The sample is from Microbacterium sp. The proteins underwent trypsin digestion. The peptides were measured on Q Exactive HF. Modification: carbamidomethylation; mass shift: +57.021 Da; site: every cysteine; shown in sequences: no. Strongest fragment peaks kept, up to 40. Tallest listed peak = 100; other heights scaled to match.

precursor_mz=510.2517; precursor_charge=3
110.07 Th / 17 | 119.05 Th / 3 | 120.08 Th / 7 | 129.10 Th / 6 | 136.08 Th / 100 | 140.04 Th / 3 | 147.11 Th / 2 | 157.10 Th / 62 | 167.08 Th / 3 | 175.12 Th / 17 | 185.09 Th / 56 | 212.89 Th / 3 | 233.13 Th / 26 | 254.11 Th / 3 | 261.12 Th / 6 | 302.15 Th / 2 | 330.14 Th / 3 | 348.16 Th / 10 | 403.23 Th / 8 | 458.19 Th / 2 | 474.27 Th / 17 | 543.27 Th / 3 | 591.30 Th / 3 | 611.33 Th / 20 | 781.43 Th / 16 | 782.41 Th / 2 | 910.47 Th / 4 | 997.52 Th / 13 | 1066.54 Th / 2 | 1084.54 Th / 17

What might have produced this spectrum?
1. SPYPSSEGIHAVER	99%

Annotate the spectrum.
H immonium	110.07
Y immonium	136.08
a2+	157.10
b2-H2O+	167.08
y1+	175.12
b2+	185.09
int(PY-CO)	233.13
int(PY)	261.12
b3-H2O+	330.14
b3+	348.16
y3+	403.23
int(PSSEG)	458.19
y4+	474.27
y11++	591.30
y5+	611.33
y7+	781.43
y8+	910.47
y9+	997.52
y10+	1084.54

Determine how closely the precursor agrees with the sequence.
A theoretical m/z of 510.2512 puts the error at +1.0 ppm.

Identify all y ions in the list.
y1, y3, y4, y5, y7, y8, y9, y10 and y11.

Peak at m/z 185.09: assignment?
m/z 185.09 corresponds to b2+, i.e. the first 2 residues (SP), charge 1+.